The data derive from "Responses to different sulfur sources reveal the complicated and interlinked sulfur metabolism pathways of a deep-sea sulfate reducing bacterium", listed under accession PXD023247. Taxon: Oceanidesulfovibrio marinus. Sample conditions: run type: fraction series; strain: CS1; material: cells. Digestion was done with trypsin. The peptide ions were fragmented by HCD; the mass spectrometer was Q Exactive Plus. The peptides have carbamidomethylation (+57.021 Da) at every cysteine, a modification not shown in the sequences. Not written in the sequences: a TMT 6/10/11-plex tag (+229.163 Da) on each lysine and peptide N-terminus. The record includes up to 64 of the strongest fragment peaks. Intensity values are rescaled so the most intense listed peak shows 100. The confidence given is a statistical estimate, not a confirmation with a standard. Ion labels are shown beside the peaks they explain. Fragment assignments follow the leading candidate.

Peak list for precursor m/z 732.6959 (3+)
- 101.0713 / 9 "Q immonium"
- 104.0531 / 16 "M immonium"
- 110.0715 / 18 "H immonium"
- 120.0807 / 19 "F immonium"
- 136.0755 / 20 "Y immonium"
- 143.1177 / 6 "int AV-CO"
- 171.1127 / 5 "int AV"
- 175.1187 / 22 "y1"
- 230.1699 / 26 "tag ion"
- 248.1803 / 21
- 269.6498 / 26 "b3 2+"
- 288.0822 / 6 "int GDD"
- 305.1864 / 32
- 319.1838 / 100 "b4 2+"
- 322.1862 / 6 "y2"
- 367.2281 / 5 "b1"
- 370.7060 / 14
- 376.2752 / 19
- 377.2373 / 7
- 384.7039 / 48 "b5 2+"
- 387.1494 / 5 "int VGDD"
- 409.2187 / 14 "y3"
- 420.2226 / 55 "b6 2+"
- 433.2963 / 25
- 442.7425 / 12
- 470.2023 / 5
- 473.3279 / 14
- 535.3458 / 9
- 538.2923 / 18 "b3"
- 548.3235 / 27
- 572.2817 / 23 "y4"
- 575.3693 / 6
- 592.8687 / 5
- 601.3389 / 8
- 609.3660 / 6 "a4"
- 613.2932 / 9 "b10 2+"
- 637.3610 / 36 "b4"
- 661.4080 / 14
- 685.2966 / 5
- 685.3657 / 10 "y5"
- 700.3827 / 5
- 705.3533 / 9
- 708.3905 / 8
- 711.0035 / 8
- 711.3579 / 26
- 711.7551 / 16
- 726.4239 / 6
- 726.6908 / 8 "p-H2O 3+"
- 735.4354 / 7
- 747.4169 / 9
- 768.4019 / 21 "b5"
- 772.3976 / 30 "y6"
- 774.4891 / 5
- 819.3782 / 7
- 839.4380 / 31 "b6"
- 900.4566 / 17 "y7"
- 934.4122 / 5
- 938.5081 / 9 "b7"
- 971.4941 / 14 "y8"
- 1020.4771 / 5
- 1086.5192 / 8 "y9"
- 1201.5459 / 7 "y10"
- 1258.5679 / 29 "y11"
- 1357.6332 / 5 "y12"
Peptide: HGNVMAVGDDAQSIYSFR, confident, 99%
Mass error: +1.2 ppm
Share of listed intensity explained: 67%
Bonds covered: 16 of 17
Protein: DNA 3'-5' helicase (DQK91_10835, A0A6P1ZFX8)
Organism: Oceanidesulfovibrio marinus
Order not fixed by the main ion series: G2-N3